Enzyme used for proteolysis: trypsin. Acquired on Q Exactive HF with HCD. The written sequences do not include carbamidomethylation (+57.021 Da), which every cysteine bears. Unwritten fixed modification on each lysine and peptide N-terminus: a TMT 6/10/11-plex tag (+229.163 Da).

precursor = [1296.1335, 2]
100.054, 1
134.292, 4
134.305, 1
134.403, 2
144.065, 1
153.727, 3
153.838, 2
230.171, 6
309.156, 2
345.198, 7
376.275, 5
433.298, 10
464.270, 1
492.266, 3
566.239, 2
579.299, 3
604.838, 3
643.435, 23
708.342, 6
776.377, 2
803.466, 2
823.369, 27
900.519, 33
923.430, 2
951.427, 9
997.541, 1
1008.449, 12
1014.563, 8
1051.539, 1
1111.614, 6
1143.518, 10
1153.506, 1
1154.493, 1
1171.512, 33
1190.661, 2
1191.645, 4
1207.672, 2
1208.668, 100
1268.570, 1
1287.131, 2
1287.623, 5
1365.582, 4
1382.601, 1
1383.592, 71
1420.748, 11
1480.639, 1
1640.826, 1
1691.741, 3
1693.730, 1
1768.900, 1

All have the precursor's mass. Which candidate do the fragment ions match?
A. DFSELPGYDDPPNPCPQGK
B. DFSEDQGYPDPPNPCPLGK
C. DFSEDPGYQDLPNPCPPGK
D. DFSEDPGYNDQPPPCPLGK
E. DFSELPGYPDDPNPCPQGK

The answer is B. How many b and y ions match? 6 for A, 24 for B, 12 for C, 12 for D and 6 for E.

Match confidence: very strong
Fragment ions:
y9	1208.668
b10	1383.592
y6	900.519
b8	1171.512
b5	823.369
y4	643.435
b7	1008.449
y11	1420.748
y2	433.298
a8	1143.518
b6	951.427
y7	1014.563
b1	345.198
b4	708.342
intact tag	230.171
y8	1111.614
y1	376.275
p-NH3^2	1287.623
b10-H2O	1365.582
y9-NH3	1191.645
b13	1691.741
b2	492.266
b3	579.299
y9^2	604.838
y5	803.466
internal-PPNPC	566.239
internal-PPN	309.156
p-H2O^2	1287.131
a6	923.430
b8-H2O	1153.506
b8-NH3	1154.493
y7-NH3	997.541
b9	1268.570
b11	1480.639
y13	1640.826
a2	464.270
y14	1768.900